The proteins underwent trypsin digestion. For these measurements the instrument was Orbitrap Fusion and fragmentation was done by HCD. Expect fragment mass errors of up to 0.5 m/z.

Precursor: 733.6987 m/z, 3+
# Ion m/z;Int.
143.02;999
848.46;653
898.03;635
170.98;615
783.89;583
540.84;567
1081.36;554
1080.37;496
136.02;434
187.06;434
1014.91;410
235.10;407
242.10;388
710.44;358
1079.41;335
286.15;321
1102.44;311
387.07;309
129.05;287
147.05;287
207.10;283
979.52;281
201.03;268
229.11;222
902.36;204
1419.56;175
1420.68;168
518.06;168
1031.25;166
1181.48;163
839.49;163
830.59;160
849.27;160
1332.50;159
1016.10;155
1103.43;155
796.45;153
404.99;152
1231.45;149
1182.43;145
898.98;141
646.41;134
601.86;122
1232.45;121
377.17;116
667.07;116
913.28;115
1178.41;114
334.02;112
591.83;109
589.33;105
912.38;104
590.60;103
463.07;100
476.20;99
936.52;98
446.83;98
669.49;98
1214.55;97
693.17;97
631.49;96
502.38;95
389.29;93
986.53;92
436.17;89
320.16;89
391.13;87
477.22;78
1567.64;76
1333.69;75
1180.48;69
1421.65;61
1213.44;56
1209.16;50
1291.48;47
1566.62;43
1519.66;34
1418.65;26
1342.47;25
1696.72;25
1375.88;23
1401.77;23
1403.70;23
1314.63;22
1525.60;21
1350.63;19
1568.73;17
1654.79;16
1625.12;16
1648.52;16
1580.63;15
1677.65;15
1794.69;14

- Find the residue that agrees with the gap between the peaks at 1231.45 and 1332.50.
  A residue mass of 101.05, that of threonine (T), matches the observed gap of 101.05.

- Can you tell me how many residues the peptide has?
  20 residues long.

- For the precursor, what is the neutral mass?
  From (m/z − 1.00728) × 3 we get 2198.074 Da.

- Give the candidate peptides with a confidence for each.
  * GIAYVEFSTEAEANKALEEK [0.99]

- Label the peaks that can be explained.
  129.05 y1-H2O | 136.02 Imm-Y | 143.02 a2 | 147.05 y1 | 170.98 b2 | 242.10 b3 | 387.07 b4-H2O or y3-H2O | 404.99 y3 | 476.20 a5 | 518.06 y4 | 589.33 y5 | 667.07 y12++ | 710.44 y13++ | 783.89 y14++ | 839.49 y15-H2O++ | 848.46 y15++ | 898.03 y16++ or b17++ | 902.36 y8 | 979.52 y17++ | 1014.91 y18++ | 1079.41 b10-H2O | 1102.44 y10 | 1103.43 y10 M+1 | 1213.44 y11-H2O | 1231.45 y11 | 1232.45 y11 M+1 | 1314.63 y12-H2O | 1332.50 y12 | 1333.69 y12 M+1 | 1419.56 y13 | 1420.68 y13 M+1 | 1566.62 y14

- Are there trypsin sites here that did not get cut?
  No cut occurred after K15, so the count is 1.

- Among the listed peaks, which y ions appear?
  y1, y3, y4, y5, y8, y10, y11, y12, y13, y14, y15, y17 and y18.

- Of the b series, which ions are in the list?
  b2 and b3.

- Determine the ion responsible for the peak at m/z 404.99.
  The signal at m/z 404.99 corresponds to y3, namely the last 3 residues (EEK), charge 1+.